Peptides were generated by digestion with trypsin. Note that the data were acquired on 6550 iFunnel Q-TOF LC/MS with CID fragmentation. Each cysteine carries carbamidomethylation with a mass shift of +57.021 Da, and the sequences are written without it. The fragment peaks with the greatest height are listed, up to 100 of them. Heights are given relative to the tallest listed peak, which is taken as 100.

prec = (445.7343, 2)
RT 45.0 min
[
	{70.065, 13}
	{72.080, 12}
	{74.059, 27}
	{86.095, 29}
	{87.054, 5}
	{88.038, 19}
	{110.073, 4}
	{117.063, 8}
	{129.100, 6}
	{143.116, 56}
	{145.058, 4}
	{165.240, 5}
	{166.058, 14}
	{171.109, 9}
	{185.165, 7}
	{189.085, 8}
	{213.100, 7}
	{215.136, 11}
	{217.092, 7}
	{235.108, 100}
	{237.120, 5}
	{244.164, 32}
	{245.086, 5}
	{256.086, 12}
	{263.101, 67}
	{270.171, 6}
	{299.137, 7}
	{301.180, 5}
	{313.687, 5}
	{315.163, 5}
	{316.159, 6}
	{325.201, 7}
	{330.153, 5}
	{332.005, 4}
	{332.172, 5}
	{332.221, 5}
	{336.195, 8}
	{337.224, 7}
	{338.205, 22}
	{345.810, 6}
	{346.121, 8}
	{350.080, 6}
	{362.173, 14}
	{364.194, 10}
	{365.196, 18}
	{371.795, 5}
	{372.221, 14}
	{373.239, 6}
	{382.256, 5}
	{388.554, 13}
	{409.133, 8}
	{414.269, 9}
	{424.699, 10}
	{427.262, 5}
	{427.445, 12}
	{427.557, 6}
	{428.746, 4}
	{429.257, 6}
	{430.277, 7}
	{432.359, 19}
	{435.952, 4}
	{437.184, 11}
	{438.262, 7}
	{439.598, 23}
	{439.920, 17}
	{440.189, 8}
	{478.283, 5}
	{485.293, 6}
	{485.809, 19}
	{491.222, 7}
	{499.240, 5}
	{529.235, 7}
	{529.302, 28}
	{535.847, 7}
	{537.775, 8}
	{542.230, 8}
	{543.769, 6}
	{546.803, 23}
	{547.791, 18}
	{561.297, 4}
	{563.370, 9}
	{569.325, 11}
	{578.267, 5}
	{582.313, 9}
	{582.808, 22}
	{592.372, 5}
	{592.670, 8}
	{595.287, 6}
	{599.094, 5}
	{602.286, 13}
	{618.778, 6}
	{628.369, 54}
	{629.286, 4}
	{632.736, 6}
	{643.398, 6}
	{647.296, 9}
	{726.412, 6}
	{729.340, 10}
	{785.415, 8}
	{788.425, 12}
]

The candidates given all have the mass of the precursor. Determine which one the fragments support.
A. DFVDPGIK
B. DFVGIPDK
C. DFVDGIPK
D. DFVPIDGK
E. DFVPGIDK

Result: C, DFVDGIPK. Series b and y, matched ions: 5 for A, 4 for B, 7 for C, 4 for D and 4 for E.

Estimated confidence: 90%
Matched peaks: 244.164 [y2]; 414.269 [y4]; 529.302 [y5]; 628.369 [y6]; 263.101 [b2]; 362.173 [b3]; 647.296 [b6]; 629.286 [b6-18]; 235.108 [a2]; 70.065 [imm(P)]; 72.080 [imm(V)]; 86.095 [imm(L/I)]; 88.038 [imm(D)]